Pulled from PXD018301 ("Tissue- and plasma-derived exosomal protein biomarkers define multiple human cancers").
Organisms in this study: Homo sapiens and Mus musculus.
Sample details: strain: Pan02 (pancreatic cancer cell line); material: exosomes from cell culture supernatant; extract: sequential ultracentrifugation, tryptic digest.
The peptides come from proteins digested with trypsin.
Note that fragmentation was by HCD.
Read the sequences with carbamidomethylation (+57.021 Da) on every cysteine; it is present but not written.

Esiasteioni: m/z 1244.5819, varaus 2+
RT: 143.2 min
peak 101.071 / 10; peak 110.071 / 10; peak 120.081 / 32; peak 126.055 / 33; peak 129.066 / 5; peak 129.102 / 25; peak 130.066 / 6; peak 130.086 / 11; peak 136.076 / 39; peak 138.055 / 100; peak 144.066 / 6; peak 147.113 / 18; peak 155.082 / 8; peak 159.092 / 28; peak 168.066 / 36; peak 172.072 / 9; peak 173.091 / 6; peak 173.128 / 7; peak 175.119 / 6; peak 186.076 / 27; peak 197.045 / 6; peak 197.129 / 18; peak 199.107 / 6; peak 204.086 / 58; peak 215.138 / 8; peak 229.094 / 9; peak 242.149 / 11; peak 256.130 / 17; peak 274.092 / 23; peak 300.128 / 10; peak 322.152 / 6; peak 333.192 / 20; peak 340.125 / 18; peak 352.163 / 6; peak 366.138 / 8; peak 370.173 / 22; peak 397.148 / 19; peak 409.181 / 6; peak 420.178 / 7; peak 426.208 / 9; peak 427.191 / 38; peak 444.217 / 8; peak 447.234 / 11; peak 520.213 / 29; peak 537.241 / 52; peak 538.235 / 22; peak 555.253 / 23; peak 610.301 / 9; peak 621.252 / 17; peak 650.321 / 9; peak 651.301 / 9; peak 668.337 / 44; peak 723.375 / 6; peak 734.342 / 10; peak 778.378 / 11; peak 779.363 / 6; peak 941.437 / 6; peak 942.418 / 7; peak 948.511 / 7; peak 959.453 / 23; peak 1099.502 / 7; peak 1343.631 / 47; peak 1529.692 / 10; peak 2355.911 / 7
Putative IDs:
- [Formyl]-LGGNGQLQYWPFSSSDLYNWK | 55%
Measured neutral mass: 2487.149 Da
Annotated peaks:
peak 101.071 / 10 [imm. Q]; peak 110.071 / 10 [?]; peak 120.081 / 32 [imm. F]; peak 126.055 / 33 [?]; peak 129.066 / 5 [?]; peak 129.102 / 25 [y_1-H2O]; peak 130.066 / 6 [?]; peak 130.086 / 11 [y_1-NH3]; peak 136.076 / 39 [imm. Y]; peak 138.055 / 100 [?]; peak 144.066 / 6 [?]; peak 147.113 / 18 [y_1]; peak 155.082 / 8 [?]; peak 159.092 / 28 [imm. W]; peak 168.066 / 36 [?]; peak 172.072 / 9 [int. GN]; peak 173.091 / 6 [?]; peak 173.128 / 7 [?]; peak 175.119 / 6 [?]; peak 186.076 / 27 [?]; peak 197.045 / 6 [?]; peak 197.129 / 18 [?]; peak 199.107 / 6 [b_2]; peak 204.086 / 58 [?]; peak 215.138 / 8 [?]; peak 229.094 / 9 [int. GGN]; peak 242.149 / 11 [int. QL]; peak 256.130 / 17 [b_3]; peak 274.092 / 23 [?]; peak 300.128 / 10 [int. NGQ]; peak 322.152 / 6 [?]; peak 333.192 / 20 [y_2]; peak 340.125 / 18 [?]; peak 352.163 / 6 [b_4-H2O]; peak 366.138 / 8 [?]; peak 370.173 / 22 [b_4]; peak 397.148 / 19 [?]; peak 409.181 / 6 [b_5-H2O]; peak 420.178 / 7 [?]; peak 426.208 / 9 [?]; peak 427.191 / 38 [b_5]; peak 444.217 / 8 [?]; peak 447.234 / 11 [y_3]; peak 520.213 / 29 [?]; peak 537.241 / 52 [b_6-H2O]; peak 538.235 / 22 [b_6-NH3]; peak 555.253 / 23 [b_6]; peak 610.301 / 9 [y_4]; peak 621.252 / 17 [int. PFSSSD]; peak 650.321 / 9 [b_7-H2O]; peak 651.301 / 9 [b_7-NH3]; peak 668.337 / 44 [b_7]; peak 723.375 / 6 [y_5]; peak 734.342 / 10 [?]; peak 778.378 / 11 [b_8-H2O]; peak 779.363 / 6 [b_8-NH3]; peak 941.437 / 6 [b_9-H2O]; peak 942.418 / 7 [b_9-NH3]; peak 948.511 / 7 [?]; peak 959.453 / 23 [b_9]; peak 1099.502 / 7 [y_9]; peak 1343.631 / 47 [y_11]; peak 1529.692 / 10 [y_12]; peak 2355.911 / 7 [?]